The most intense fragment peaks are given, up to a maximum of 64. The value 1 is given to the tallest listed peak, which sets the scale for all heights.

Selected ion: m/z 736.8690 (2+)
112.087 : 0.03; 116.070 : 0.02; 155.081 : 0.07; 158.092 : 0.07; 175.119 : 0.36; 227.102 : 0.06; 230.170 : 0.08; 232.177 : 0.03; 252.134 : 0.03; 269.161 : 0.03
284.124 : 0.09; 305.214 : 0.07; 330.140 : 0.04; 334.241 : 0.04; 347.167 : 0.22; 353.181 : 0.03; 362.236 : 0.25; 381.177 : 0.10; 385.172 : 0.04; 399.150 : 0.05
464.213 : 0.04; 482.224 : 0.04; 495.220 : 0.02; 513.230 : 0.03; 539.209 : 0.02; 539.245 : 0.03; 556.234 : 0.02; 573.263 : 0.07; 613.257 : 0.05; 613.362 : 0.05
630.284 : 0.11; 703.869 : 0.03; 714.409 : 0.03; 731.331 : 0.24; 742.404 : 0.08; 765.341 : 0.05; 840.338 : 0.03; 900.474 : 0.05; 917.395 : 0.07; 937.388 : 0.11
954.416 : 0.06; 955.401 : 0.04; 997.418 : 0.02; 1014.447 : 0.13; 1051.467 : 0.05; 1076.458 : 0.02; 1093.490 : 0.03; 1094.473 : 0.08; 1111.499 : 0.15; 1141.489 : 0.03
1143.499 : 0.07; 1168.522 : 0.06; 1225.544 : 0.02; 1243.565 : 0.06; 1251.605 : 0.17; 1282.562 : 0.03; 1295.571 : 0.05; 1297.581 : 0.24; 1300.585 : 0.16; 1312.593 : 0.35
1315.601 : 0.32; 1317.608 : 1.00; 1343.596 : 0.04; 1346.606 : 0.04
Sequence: (tmtpro)-GPPGETGPEGDR (very high)
Calculated mass: 1471.7228 Da; Precursor error: +0.5 ppm; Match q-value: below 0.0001; From protein: Collagen alpha-1(IX) chain (Col9a1, Q8BSQ4); Residues: 508-519; Stretches of unproven order: P8-E9, G10-D11
Annotated peaks: 112.087 [imm(R-17)] | 158.092 [y1-17] | 175.119 [y1] | 252.134 [internal PPG] | 284.124 [internal PGE] | 305.214 [tag ion] | 330.140 [y3-17] | 334.241 [a1] | 347.167 [y3] | 362.236 [b1] | 381.177 [internal PPGE] | 385.172 [internal PGET] | 399.150 [internal PEGD] | 482.224 [internal PPGET] | 539.245 [internal PPGETG] | 556.234 [y5-17] | 573.263 [y5] | 613.257 [y6-17] | 613.362 [b4] | 630.284 [y6] | 714.409 [a5] | 731.331 [y7] | 742.404 [b5] | 900.474 [b7] | 917.395 [y9] | 997.418 [y10-17] | 1014.447 [y10] | 1093.490 [y11-18] | 1094.473 [y11-17] | 1111.499 [y11]

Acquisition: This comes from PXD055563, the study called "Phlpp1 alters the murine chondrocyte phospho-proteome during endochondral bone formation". This sample is of Mus musculus origin. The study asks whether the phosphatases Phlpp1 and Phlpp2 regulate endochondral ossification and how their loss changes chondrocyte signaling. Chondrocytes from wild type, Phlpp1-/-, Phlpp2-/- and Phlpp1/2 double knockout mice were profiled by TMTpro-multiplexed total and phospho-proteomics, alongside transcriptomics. Sample details: material: chondrocytes; extract: total protein (unenriched); fraction: 09. Peptides were generated by digestion with trypsin. Spectrometer: Orbitrap Fusion Lumos.